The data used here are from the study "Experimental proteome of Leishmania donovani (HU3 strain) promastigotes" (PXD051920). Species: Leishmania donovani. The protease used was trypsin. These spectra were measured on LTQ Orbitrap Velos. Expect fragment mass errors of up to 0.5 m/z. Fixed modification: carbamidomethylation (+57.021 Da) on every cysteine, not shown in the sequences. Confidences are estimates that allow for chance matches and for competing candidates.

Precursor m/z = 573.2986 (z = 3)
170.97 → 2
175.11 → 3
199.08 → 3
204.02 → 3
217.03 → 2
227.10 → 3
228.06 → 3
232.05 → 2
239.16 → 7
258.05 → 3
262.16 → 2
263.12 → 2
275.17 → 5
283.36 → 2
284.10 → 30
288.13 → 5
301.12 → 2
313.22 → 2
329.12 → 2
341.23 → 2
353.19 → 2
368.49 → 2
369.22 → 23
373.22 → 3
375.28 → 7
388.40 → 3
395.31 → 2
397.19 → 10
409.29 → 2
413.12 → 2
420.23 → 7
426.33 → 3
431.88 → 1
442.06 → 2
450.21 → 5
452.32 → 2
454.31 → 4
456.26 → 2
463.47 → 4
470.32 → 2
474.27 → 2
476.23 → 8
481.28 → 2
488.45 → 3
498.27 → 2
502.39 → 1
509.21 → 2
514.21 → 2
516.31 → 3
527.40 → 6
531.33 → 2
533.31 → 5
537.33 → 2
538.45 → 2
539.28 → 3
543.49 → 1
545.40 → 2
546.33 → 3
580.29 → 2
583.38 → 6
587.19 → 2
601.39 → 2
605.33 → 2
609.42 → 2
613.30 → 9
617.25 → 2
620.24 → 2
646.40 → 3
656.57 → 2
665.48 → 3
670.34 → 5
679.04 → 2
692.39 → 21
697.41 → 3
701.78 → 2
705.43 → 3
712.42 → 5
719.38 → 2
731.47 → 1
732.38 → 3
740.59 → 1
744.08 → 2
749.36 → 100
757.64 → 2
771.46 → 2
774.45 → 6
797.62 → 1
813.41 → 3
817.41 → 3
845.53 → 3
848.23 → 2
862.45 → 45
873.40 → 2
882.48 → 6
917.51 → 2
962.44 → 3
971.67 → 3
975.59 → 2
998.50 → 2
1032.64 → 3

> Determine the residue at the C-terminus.
Lysine, i.e. K.

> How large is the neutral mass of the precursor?
The calculation (m/z − 1.00728) × 3 returns 1716.874 Da.

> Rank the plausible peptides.
TRDDGTQVAQLLSEGK
ID confidence: 0.99

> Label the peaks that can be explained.
b3: 373.22
y4: 420.23
y5-NH3: 516.31
y5: 533.31
b5: 545.40
b14-H2O 2+ or b14-NH3 2+: 749.36
y8: 845.53

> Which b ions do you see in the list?
b3 and b5.

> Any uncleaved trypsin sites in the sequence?
The sequence shows 1: after R2.

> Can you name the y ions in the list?
y4, y5 and y8.

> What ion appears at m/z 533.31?
m/z: 533.31 | Ion: y5 | Description: the last 5 residues (LSEGK), charge 1+